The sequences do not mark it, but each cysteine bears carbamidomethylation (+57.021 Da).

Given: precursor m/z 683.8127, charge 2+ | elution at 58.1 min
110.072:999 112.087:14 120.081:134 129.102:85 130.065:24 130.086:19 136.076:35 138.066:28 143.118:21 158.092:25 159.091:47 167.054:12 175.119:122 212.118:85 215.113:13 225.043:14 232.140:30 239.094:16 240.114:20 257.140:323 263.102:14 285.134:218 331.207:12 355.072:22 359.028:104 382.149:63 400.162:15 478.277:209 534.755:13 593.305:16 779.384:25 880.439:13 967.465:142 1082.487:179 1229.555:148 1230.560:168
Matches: {"HFDSTWDFVGR": "99%"}
PTMs: none | Calculated monoisotopic mass: 1365.6102 Da | Precursor error: +0.5 ppm | Bonds covered: 10 of 10 | Residues the ladder does not order: none
Peak assignments: 175.119 (y1); 232.140 (y2); 331.207 (y3); 478.277 (y4); 593.305 (y5); 779.384 (y6); 880.439 (y7); 967.465 (y8); 1082.487 (y9); 1229.555 (y10); 285.134 (b2); 400.162 (b3); 158.092 (y1-NH3); 215.113 (y2-NH3); 382.149 (b3-H2O); 257.140 (a2); 263.102 (FD internal); 110.072 (imm H); 112.087 (imm R-NH3); 120.081 (imm F); 159.091 (imm W); 1230.560 (y10 isotope)

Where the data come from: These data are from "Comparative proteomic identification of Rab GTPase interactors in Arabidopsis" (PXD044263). Biological source: Arabidopsis thaliana. Cleavage enzyme: trypsin. Spectra were acquired on Q Exactive.